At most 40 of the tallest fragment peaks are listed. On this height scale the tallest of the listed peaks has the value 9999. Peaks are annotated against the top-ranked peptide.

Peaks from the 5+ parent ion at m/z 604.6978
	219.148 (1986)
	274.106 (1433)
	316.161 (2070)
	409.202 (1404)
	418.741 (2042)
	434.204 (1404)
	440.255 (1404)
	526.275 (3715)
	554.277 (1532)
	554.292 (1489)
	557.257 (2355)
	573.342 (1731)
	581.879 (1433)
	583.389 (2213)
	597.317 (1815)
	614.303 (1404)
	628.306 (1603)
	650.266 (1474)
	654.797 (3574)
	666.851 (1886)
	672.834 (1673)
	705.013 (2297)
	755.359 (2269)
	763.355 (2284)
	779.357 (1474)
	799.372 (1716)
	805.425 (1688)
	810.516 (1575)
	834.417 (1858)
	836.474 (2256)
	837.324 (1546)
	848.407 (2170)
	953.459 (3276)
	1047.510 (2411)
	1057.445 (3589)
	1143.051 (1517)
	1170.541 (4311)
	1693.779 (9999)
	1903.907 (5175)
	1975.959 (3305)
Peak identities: 557.257 y(4); 628.306 y(5); 1057.445 y(10); 1170.541 y(11); 1693.779 y(16); 1903.907 y(18); 434.204 y(8)-18^2; 1047.510 y(20)-18^2; 316.161 b(3)-18; 219.148 a(2)
Candidate peptides:
- VFSGEAFAVHAPLPFAAHLGDEGAANHMR (uncertain, 60%)
- anything else (uncertain, 40%)
Measured neutral mass: 3018.453 Da

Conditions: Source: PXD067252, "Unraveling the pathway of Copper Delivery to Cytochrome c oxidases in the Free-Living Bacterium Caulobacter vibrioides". The sample material stems from Caulobacter vibrioides NA1000. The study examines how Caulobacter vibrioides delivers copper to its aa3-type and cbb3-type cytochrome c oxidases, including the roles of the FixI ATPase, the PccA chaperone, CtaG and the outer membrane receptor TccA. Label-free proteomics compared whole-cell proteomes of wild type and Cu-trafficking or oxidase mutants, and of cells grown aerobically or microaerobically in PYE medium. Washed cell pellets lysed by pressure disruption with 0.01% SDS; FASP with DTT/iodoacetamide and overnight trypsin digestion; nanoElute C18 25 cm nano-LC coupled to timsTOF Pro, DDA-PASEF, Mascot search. Conditions of this sample: strain: NA1000; material: whole cells. Enzyme: trypsin. Tandem mass spectra were obtained on timsTOF Pro.